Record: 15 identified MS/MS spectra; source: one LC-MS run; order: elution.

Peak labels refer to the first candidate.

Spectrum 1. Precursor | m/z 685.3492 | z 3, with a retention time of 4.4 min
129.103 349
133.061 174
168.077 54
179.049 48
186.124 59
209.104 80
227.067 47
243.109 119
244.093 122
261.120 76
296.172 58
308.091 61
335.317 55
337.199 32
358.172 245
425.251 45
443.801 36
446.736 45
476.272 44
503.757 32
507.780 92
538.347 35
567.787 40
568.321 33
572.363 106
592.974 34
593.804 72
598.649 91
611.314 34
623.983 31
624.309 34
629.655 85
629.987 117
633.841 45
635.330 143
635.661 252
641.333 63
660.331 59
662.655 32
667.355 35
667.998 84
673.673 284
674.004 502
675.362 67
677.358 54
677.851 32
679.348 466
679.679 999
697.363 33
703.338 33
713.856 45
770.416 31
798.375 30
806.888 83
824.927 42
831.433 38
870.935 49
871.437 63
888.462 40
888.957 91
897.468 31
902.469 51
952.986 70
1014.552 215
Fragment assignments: 133.061 (y1), 261.120 (y2), 703.338 (y7), 831.433 (y8), 902.469 (y9), 713.856 (y14^2), 806.888 (y16^2), 870.935 (y17^2), 897.468 (b18^2), 243.109 (y2-H2O), 244.093 (y2-NH3), 798.375 (y16-NH3^2), 168.077 (b2-H2O), 296.172 (b3-H2O), 425.251 (b4-NH3), 611.314 (b6-NH3), 667.355 (b7-H2O), 446.736 (b9-H2O^2), 503.757 (b10-H2O^2), 567.787 (b11-H2O^2), 824.927 (b16-NH3^2), 888.462 (b18-H2O^2), 888.957 (b18-NH3^2), 952.986 (b19-NH3^2), 679.348 (p-H2O^3), 679.679 (p-NH3^3), 186.124 (GK internal), 871.437 (y17^2 M+1)
Best candidate: QGKKGEGPQNQAKKGEGAQN (90%)

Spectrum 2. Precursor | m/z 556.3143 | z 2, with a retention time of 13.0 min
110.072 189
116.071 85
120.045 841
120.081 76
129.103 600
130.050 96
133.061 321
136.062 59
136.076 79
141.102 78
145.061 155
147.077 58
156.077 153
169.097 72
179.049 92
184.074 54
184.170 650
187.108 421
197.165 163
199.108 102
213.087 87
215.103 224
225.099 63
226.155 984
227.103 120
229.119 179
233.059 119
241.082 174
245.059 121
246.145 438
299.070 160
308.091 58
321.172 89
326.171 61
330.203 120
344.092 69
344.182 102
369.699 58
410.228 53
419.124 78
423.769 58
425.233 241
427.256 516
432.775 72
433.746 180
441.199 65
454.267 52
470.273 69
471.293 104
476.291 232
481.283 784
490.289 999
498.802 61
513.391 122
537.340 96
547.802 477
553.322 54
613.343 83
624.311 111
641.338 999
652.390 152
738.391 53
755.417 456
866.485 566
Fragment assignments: 133.061 (y1), 246.145 (y2), 471.293 (y4), 498.802 (y9^2), 215.103 (b2), 470.273 (b4), 641.338 (b6), 321.172 (b6^2), 738.391 (b7), 369.699 (b7^2), 866.485 (b8), 433.746 (b8^2), 490.289 (b9^2), 229.119 (y2-NH3), 454.267 (y4-NH3), 624.311 (b6-NH3), 425.233 (b8-NH3^2), 481.283 (b9-H2O^2), 187.108 (a2), 613.343 (a6), 547.802 (p-NH3^2), 226.155 (PK internal)
Best candidate: DVVRGNPKLN (99%)

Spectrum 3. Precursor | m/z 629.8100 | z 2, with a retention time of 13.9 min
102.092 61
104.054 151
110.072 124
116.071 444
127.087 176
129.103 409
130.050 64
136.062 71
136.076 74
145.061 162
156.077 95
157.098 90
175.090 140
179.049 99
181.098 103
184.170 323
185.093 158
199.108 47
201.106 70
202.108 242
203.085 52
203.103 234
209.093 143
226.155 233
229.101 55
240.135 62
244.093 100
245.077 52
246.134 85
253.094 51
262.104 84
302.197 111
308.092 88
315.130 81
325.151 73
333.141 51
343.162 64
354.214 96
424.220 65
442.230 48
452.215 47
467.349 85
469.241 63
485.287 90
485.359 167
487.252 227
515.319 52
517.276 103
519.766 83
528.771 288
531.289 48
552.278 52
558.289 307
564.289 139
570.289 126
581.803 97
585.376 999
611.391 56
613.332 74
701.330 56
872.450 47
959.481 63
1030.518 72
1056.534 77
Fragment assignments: 333.141 (y3), 558.289 (y5), 1030.518 (y10), 564.289 (y11^2), 229.101 (b2), 701.330 (b7), 315.130 (y3-H2O), 201.106 (a2), 104.054 (imm(M))
Best candidate: MPSGTVQPKQDA (90%)

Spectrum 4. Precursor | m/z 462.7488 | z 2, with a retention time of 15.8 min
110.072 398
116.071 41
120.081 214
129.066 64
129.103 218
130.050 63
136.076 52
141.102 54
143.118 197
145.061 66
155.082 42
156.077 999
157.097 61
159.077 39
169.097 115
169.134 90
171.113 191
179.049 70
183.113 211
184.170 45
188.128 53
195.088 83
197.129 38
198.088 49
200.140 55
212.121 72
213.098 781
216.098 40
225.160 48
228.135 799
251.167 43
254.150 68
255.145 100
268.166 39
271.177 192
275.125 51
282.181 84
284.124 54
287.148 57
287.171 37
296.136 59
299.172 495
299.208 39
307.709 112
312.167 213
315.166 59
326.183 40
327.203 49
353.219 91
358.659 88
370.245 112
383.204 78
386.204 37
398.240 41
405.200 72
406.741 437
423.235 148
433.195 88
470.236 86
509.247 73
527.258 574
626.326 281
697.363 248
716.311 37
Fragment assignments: 156.077 (y1), 213.098 (y2), 312.167 (y3), 383.204 (y4), 470.236 (y5), 527.258 (y6), 626.326 (y7), 697.363 (y8), 129.066 (b2), 228.135 (b3), 299.172 (b4), 398.240 (b5), 195.088 (y2-H2O), 509.247 (y6-H2O), 200.140 (a3), 271.177 (a4), 370.245 (a5), 129.103 (GV-CO internal), 143.118 (VA-CO internal), 145.061 (GS internal), 157.097 (GV internal), 171.113 (VA internal), 198.088 (GSA-H2O internal), 216.098 (GSA internal), 315.166 (AVGS internal), 327.203 (GVAV internal), 110.072 (imm(H))
Best candidate: AGVAVGSAVGH (99%)
Probably mixed in: ASHHPADFTPAVH, charge 3, m/z 462.89; its peaks: 159.077 (b2), 255.145 (y2), 296.136 (b3), 326.183 (y3), 423.235 (y4), 433.195 (b4), 716.311 (b7)

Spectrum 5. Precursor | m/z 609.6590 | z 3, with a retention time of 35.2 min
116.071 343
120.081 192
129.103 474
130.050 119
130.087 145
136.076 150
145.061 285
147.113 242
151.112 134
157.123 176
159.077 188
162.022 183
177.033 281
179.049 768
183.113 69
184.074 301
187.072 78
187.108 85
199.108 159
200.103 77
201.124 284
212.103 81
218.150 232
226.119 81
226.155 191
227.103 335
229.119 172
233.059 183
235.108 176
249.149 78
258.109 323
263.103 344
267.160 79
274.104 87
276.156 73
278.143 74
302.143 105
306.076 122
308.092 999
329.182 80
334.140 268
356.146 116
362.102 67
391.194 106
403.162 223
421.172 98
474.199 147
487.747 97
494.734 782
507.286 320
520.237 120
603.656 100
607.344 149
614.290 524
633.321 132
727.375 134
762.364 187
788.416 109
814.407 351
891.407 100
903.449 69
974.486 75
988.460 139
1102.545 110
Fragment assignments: 147.113 (y1), 218.150 (y2), 788.416 (y7), 507.286 (y9^2), 607.344 (y11^2), 130.050 (b1), 187.072 (b2), 614.290 (b6), 727.375 (b7), 814.407 (b8), 129.103 (y1-H2O), 130.087 (y1-NH3), 201.124 (y2-NH3), 159.077 (a2), 603.656 (p-H2O^3)
Best candidate: [Acetyl]-SGRVGDLSPKQEEALAK (99%)

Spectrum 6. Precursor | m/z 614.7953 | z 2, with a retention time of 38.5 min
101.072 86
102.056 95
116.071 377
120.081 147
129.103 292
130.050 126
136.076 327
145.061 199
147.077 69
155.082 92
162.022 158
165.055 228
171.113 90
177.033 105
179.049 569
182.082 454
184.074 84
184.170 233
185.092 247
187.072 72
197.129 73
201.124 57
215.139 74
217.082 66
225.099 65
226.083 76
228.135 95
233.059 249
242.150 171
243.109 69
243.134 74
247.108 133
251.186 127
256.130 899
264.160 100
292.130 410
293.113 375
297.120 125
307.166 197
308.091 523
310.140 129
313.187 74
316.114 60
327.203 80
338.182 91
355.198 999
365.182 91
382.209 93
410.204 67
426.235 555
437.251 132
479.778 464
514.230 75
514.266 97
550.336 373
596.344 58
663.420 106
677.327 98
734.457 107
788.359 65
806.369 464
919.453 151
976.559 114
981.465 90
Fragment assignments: 182.082 (y1), 310.140 (y2), 677.327 (b6), 806.369 (b7), 919.453 (b8), 292.130 (y2-H2O), 293.113 (y2-NH3), 788.359 (b7-H2O), 101.072 (imm(Q)), 102.056 (imm(E)), 120.081 (imm(F)), 136.076 (imm(Y))
Best candidate: KNFTGEEIQY (90%)

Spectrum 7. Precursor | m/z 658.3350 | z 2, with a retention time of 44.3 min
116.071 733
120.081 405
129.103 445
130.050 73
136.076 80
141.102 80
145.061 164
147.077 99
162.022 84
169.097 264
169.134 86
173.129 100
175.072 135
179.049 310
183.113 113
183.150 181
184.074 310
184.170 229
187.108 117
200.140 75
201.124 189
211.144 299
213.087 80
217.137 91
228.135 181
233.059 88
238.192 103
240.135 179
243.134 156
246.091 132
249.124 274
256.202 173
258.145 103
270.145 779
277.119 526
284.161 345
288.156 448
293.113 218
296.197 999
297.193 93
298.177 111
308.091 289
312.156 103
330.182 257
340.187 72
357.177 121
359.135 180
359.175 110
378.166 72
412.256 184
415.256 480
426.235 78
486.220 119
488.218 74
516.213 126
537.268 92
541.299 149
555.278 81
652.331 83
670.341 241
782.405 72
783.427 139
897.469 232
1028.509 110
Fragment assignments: 116.071 (y1), 187.108 (y2), 284.161 (y3), 412.256 (y4), 541.299 (y5), 670.341 (y6), 783.427 (y7), 897.469 (y8), 1028.509 (y9), 175.072 (b2), 288.156 (b3), 169.097 (y2-H2O), 652.331 (y6-H2O), 270.145 (b3-H2O), 516.213 (b5-NH3), 147.077 (a2), 297.193 (KPA internal), 357.177 (NLE internal), 359.175 (LMN internal), 426.235 (EKPA internal), 486.220 (NLEE internal), 488.218 (MNLE internal)
Best candidate: SSLMNLEEKPAP (99%)

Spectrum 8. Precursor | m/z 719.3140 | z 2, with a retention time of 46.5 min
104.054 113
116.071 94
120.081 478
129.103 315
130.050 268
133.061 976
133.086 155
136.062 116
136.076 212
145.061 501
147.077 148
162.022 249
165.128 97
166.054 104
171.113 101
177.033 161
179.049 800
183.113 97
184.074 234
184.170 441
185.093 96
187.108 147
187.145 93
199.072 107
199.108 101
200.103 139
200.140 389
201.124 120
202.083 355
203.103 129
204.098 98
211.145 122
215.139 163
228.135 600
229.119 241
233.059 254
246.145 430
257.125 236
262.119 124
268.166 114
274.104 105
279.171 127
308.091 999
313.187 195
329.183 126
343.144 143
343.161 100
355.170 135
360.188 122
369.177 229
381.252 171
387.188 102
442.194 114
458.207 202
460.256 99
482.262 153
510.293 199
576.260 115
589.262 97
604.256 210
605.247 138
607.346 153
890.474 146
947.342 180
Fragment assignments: 133.061 (y1), 246.145 (y2), 360.188 (y3), 145.061 (b2), 202.083 (b3), 228.135 (y2-H2O), 229.119 (y2-NH3), 343.161 (y3-NH3), 184.074 (b3-H2O), 947.342 (b10-H2O), 329.183 (TLN internal), 104.054 (imm(M))
Best candidate: SGGMSEEDATLNLN (90%)

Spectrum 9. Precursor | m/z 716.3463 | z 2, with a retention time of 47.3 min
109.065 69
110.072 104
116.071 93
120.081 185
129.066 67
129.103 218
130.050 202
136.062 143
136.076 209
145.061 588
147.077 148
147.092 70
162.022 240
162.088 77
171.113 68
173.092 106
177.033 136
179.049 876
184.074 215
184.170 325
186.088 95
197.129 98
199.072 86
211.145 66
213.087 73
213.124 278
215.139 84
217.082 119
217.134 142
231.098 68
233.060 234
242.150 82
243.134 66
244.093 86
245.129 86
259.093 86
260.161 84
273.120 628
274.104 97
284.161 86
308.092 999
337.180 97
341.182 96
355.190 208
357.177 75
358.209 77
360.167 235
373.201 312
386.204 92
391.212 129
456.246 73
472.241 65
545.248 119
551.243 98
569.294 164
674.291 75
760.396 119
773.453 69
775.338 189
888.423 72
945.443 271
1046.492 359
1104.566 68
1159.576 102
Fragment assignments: 360.167 (y3), 545.248 (y5), 674.291 (y6), 775.338 (y7), 888.423 (y8), 945.443 (y9), 1046.492 (y10), 1159.576 (y11), 145.061 (b2), 273.120 (b3), 386.204 (b4), 358.209 (a4), 110.072 (imm(H)), 120.081 (imm(F))
Best candidate: SGQITGLTEGQHGF (99%)

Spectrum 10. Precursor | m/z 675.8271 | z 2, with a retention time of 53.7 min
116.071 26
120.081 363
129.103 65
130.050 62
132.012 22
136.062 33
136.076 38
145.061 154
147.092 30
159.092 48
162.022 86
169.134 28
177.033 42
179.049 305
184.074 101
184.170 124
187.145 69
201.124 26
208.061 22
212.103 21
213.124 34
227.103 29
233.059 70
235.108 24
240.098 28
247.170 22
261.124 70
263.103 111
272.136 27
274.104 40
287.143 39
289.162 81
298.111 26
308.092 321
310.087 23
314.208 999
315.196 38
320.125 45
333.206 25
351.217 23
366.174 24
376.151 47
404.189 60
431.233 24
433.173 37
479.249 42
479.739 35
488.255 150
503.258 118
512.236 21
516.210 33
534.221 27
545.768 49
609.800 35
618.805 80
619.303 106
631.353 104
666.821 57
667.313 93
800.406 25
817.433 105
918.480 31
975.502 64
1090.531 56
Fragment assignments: 289.162 (y2), 404.189 (y3), 503.258 (y4), 631.353 (y5), 817.433 (y6), 918.480 (y7), 975.502 (y8), 488.255 (y8^2), 1090.531 (y9), 545.768 (y9^2), 619.303 (y10^2), 261.124 (b2), 376.151 (b3), 433.173 (b4), 534.221 (b5), 609.800 (b10^2), 272.136 (y2-NH3), 800.406 (y6-NH3), 479.249 (y8-H2O^2), 479.739 (y8-NH3^2), 516.210 (b5-H2O), 666.821 (p-H2O^2), 667.313 (p-NH3^2), 274.104 (DGT internal), 320.125 (FDG internal), 120.081 (imm(F)), 159.092 (imm(W))
Best candidate: [Acetyl]-AFDGTWKVDRN (99%)

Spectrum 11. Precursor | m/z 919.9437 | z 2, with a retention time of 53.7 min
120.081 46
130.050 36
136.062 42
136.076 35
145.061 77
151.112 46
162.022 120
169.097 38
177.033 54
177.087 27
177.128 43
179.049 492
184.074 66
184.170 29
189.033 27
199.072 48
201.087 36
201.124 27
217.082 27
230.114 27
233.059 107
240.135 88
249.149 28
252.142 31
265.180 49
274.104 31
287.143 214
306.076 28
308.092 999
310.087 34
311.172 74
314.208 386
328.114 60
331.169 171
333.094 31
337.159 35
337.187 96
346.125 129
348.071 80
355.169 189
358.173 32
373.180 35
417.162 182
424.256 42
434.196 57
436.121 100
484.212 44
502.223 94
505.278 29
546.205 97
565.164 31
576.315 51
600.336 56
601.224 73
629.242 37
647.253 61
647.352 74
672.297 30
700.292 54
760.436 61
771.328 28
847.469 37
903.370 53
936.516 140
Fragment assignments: 177.087 (y2), 600.336 (y7), 936.516 (y11), 130.050 (b1), 217.082 (b2), 346.125 (b3), 417.162 (b4), 546.205 (b5), 647.253 (b6), 903.370 (b8), 199.072 (b2-H2O), 328.114 (b3-H2O), 629.242 (b6-H2O)
Best candidate: [Acetyl]-SSEAETQQPPAAPAAALSA (99%)

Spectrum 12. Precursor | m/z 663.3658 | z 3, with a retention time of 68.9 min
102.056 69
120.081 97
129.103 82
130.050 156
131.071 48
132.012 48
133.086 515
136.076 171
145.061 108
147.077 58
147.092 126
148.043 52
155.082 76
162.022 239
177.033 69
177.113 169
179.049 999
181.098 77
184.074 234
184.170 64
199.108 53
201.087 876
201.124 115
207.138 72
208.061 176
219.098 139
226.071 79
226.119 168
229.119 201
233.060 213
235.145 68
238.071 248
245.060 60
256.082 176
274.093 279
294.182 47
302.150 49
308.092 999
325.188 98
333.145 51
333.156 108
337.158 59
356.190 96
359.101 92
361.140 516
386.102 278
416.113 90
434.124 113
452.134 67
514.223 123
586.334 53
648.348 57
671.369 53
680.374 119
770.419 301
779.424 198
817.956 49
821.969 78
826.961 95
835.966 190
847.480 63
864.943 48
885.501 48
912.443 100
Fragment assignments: 219.098 (y2), 648.348 (b5), 847.480 (b7), 586.334 (b10^2), 680.374 (b12^2), 779.424 (b14^2), 835.966 (b15^2), 885.501 (b16^2), 201.087 (y2-H2O), 671.369 (b12-H2O^2), 770.419 (b14-H2O^2), 826.961 (b15-H2O^2), 325.188 (PQV internal), 102.056 (imm(E)), 136.076 (imm(Y))
Best candidate: VRYTQKAPQVSTPTLVEA (90%)

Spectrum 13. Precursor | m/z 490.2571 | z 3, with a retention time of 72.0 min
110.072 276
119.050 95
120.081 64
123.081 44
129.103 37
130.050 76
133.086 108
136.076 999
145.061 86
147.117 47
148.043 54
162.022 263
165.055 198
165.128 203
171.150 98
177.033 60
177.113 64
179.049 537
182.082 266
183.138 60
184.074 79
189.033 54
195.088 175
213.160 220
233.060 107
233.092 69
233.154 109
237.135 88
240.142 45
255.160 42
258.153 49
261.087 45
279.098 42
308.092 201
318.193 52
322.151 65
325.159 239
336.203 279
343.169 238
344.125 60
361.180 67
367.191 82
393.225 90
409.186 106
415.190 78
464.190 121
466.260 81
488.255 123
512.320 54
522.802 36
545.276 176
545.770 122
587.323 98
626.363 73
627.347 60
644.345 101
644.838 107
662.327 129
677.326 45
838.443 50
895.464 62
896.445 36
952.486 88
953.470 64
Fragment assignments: 182.082 (y1), 336.203 (b3), 393.225 (b4), 662.327 (b7), 466.260 (b9^2), 522.802 (b10^2), 587.323 (b11^2), 644.345 (b12^2), 279.098 (y2-NH3), 677.326 (y5-NH3), 318.193 (b3-H2O), 171.150 (a2), 512.320 (IRLE internal), 110.072 (imm(H)), 136.076 (imm(Y))
Best candidate: VVHGPGDIRLENY (99%)

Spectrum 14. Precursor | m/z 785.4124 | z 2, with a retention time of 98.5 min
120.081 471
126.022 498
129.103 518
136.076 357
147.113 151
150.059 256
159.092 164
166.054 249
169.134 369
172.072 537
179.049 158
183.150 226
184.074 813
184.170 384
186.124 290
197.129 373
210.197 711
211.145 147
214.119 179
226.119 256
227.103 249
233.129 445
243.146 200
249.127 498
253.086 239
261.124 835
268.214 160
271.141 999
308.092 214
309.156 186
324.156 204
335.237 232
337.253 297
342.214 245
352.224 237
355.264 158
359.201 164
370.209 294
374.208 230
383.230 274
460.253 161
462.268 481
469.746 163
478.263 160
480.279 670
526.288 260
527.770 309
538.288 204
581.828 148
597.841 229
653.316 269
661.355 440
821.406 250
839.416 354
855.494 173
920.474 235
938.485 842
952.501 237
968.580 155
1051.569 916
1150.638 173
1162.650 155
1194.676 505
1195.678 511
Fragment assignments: 150.059 (y1), 249.127 (y2), 197.129 (b2), 839.416 (b8), 938.485 (b9), 1051.569 (b10), 1150.638 (b11), 821.406 (b8-H2O), 920.474 (b9-H2O), 169.134 (a2)
Best candidate: VPPETIDSVIVGNVM (99%)

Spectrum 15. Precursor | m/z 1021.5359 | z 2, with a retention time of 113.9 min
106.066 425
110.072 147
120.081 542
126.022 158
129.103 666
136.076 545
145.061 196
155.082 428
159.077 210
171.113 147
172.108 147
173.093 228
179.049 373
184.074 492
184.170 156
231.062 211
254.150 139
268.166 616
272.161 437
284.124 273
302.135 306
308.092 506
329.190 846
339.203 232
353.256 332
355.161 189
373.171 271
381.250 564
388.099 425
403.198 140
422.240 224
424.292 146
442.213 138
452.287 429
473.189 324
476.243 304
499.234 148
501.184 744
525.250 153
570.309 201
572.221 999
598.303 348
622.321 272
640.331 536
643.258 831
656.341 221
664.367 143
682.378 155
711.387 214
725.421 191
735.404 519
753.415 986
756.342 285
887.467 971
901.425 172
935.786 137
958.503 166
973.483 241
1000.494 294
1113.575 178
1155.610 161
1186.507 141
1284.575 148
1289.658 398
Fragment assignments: 887.467 (y10), 958.503 (y11), 1289.658 (y14), 173.093 (b2), 302.135 (b3), 373.171 (b4), 640.331 (b7), 753.415 (b8), 1155.610 (b12), 159.077 (y2-H2O), 272.161 (y3-H2O), 155.082 (b2-H2O), 284.124 (b3-H2O), 355.161 (b4-H2O), 622.321 (b7-H2O), 735.404 (b8-H2O), 725.421 (a8), 254.150 (PGV internal), 268.166 (PGL internal), 339.203 (APGL internal), 381.250 (PGLI internal), 403.198 (PSFA internal), 442.213 (PGVGM internal), 499.234 (PGVGMG internal), 120.081 (imm(F))
Best candidate: ATEAPGLIPSFAPGVGMGVLGT (90%)
Probably mixed in: DDELTALVVDNGSGMCKAGF, charge 2, m/z 1021.46; its peaks: 231.062 (b2), 422.240 (y4), 473.189 (b4), 525.250 (y5), 1284.575 (y13)

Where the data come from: The sample is from Mus musculus. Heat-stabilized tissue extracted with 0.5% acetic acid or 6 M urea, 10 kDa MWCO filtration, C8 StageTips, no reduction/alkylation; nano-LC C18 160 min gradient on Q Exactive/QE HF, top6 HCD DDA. Which protease was used? None; the peptides were measured undigested. Fragmentation type: HCD.